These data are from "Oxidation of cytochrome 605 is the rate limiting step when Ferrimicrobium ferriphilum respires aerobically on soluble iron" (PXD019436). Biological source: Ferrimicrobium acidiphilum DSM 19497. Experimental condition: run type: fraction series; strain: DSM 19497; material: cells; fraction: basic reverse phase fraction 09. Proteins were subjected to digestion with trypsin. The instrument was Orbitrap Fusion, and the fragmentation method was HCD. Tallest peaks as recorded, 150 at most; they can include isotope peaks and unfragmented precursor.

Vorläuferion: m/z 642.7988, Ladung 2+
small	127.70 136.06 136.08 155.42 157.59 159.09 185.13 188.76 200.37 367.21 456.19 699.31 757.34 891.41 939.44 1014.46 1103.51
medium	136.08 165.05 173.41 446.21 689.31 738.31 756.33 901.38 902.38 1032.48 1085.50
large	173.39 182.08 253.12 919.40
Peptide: ETWGPQGYLAY
Assignment confidence: very strong
Mods: none | Mass error: +0.6 ppm | Matched intensity: 64% | Bonds covered: 5 of 10 | From protein: Cytochrome bc1 complex Rieske iron-sulfur subunit (aioB, A0A0D8FXA0) | Position in protein: 209-219 | Organism: Ferrimicrobium acidiphilum | Precursor neutral mass: 1283.583 Da | Termini: one end was not made by the enzyme | Order not fixed by the main ion series: E1-Q6
Assigned peaks: y1 (182.08) | b8 (919.40) | y2 (253.12) | immonium Y (136.08) | b8-H2O (901.38) | b9 (1032.48) | b7-H2O (738.31) | b7 (756.33) | int PQGY (446.21) | b10-H2O (1085.50) | int LA (185.13) | immonium W (159.09) | b6 (699.31) | b4-H2O (456.19) | b10 (1103.51)